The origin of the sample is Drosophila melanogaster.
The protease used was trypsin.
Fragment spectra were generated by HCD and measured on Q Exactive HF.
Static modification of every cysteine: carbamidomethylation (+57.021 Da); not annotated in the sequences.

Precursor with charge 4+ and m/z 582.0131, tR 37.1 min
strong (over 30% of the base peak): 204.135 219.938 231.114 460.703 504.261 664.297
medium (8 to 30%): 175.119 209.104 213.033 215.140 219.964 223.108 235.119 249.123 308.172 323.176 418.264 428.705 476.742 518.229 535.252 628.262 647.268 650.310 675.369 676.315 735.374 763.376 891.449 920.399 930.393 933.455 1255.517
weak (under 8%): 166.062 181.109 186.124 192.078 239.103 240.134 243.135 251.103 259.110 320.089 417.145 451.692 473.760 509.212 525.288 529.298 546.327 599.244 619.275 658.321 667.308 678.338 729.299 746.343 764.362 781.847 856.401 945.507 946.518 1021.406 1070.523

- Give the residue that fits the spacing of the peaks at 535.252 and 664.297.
  The match is glutamate (E): gap 129.045, residue mass 129.043.

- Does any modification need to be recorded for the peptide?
  No modifications to list.

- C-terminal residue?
  G = glycine.

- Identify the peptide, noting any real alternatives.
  {"KENYEVVAHPHYEHEHSYG": "99%"}

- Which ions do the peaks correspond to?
  y2 at 239.10; b2-H2O at 240.13; internal VAH at 308.17; b4-NH3 at 518.23; b4 at 535.25; y10++ at 628.26; b5-NH3 at 647.27; b5 at 664.30; b16+++ at 667.31; y6 at 729.30; b6-NH3 at 746.34; y13++ at 781.85; y8 at 1021.41; b9 at 1070.52; y10 at 1255.52

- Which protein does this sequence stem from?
  RE71995p (Osi9, Q8SZP1), residues 195 to 213.

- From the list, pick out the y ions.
  y2, y6, y8, y10 and y13.

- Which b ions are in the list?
  b4, b5, b9 and b16.